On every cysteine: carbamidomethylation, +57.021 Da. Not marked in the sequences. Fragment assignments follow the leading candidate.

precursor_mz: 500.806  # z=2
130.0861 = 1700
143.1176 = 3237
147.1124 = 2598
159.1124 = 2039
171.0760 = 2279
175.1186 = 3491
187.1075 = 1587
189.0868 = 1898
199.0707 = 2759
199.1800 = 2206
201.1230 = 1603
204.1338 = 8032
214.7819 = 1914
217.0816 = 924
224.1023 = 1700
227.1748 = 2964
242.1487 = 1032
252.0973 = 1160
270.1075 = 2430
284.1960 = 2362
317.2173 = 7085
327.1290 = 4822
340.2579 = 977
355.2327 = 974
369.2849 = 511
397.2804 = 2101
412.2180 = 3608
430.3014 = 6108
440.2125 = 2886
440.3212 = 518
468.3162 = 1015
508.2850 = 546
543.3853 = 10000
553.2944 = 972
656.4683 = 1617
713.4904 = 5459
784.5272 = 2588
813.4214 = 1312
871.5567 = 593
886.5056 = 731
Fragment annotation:
y1: 147.1124
y2: 204.1338
y3: 317.2173
y4: 430.3014
y5: 543.3853
y6: 656.4683
y7: 713.4904
y8: 784.5272
y9: 871.5567
b2: 217.0816
y1-NH3: 130.0861
y2-NH3: 187.1075
b2-H2O: 199.0707
b3-H2O: 270.1075
b4-H2O: 327.1290
b5-H2O: 440.2125
b6-H2O: 553.2944
a2: 189.0868
internal II-CO: 199.1800
internal II: 227.1748
internal AGI: 242.1487
internal GII: 284.1960
internal IIL: 340.2579
internal AGII: 355.2327
internal GIIL: 397.2804
Ranking:
1) ESAGIILLGK: 99%
Elemental formula: C45H81N11O14
Monoisotopic mass: 999.5964 Da
Matched intensity: 75%
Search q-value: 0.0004
Precursor neutral mass: 999.597 Da

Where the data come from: The proteins had been digested by trypsin. MS/MS acquired on Q Exactive.